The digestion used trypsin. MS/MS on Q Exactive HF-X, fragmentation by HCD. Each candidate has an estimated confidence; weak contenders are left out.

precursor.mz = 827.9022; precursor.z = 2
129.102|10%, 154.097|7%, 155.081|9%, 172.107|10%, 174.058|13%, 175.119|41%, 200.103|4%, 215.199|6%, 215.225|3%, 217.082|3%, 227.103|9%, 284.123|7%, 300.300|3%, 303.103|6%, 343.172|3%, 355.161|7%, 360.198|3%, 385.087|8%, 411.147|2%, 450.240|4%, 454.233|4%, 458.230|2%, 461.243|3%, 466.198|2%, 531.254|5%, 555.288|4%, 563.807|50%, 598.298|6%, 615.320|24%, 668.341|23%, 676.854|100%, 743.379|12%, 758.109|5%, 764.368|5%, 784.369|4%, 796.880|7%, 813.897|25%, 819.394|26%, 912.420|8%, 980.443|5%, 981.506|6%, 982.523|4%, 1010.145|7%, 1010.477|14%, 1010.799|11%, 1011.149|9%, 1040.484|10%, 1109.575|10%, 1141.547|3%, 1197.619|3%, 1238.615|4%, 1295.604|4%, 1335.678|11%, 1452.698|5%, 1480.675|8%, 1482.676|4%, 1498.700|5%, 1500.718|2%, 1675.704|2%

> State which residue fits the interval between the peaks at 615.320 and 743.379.
Spacing 128.059 -> glutamine (Q), residue mass 128.059.

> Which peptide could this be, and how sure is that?
  (ac)-MEPEGAVRQPGTGQR 0.99

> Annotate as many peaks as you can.
internal-PG = 155.08 | b1+ = 174.06 | y1+ = 175.12 | internal-EP = 227.10 | internal-PEG = 284.12 | b2+ = 303.10 | y3-NH3+ = 343.17 | internal-PEGA = 355.16 | y3+ = 360.20 | y8++ = 450.24 | y4+ = 461.24 | y11-NH3++ = 555.29 | y11++ = 563.81 | y6-NH3+ = 598.30 | y6+ = 615.32 | y13-NH3++ = 668.34 | y13++ = 676.85 | y7+ = 743.38 | precursor-NH3++ = 819.39 | b8+ = 912.42 | b9+ = 1040.48 | y11-NH3+ = 1109.58 | y12-NH3+ = 1238.62 | b12+ = 1295.60 | y13-NH3+ = 1335.68 | a14+ = 1452.70 | b14+ = 1480.68

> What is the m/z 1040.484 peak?
m/z 1040.484 is assigned as b9+, that is, the first 9 residues (MEPEGAVRQ), charge 1+.